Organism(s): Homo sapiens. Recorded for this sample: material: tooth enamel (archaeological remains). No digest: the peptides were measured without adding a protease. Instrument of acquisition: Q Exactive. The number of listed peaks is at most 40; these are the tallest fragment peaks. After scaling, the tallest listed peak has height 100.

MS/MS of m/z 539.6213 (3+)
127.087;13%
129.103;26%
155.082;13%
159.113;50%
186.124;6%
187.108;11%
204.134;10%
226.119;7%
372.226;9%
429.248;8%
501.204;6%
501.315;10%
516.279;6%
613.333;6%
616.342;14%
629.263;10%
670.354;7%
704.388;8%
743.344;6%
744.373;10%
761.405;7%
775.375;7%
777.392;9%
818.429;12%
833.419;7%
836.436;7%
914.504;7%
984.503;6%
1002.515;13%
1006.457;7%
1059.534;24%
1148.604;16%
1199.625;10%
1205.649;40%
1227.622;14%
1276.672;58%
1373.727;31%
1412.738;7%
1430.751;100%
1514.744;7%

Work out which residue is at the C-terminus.
That is lysine (K).

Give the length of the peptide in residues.
Length: 19 residues.

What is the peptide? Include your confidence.
SVGPAGPRGPAGPSGPAGK
Chance of being right: 0.99
Close rivals: none

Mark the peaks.
204.134 [y2], 372.226 [y4], 429.248 [y5], 516.279 [y6], 613.333 [y7], 670.354 [y8], 1148.604 [y13], 1205.649 [y14], 1276.672 [y15], 1373.727 [y16], 1430.751 [y17], 187.108 [b2], 129.103 [y1-H2O], 186.124 [y2-H2O], 1412.738 [y17-H2O], 226.119 [b3-H2O], 704.388 [b8-H2O], 761.405 [b9-H2O], 1227.622 [b15-H2O], 159.113 [a2], 127.087 [GP-CO internal], 155.082 [GP internal]

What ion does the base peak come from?
m/z: 1430.751 | Ion: y17 | Description: the last 17 residues (GPAGPRGPAGPSGPAGK), charge 1+

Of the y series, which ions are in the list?
y2, y4, y5, y6, y7, y8, y13, y14, y15, y16 and y17.

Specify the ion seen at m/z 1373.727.
The annotation at m/z 1373.727 is y16, which stands for the last 16 residues (PAGPRGPAGPSGPAGK), charge 1+.

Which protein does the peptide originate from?
Collagen alpha-2(I) chain (COL1A2, P08123), residues 1046 to 1064.